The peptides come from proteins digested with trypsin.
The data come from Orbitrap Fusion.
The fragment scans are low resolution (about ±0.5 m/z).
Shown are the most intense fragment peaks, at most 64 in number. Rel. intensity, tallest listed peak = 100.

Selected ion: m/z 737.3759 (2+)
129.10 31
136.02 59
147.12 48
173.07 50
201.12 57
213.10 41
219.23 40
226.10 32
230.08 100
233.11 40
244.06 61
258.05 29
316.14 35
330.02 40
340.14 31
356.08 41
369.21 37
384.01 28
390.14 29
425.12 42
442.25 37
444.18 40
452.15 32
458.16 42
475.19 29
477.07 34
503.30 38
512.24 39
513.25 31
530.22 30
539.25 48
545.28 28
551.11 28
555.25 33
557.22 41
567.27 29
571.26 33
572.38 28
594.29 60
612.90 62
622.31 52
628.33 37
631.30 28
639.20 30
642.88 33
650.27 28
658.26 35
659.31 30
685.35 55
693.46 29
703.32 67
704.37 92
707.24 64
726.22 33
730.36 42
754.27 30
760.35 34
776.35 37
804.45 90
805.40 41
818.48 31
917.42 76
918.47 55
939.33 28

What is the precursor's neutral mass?
Taking the proton mass 1.00728 off the m/z and then multiplying by 2 gives 1472.737 Da.

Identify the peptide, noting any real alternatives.
AEENILTQDEAIK
Chance of being right: 99%

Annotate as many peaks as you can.
y7 at 804.45, y8 at 917.42, y6 at 703.32, b2 at 201.12, y8 13C at 918.47, a2 at 173.07, b5-H2O at 539.25, y1 at 147.12, b5 at 557.22, y7 13C at 805.40, b3 at 330.02, b4 at 444.18, y1-H2O at 129.10

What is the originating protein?
Polynucleotide adenylyltransferase region (Tery_1064, Q116Z1), residues 396 to 408.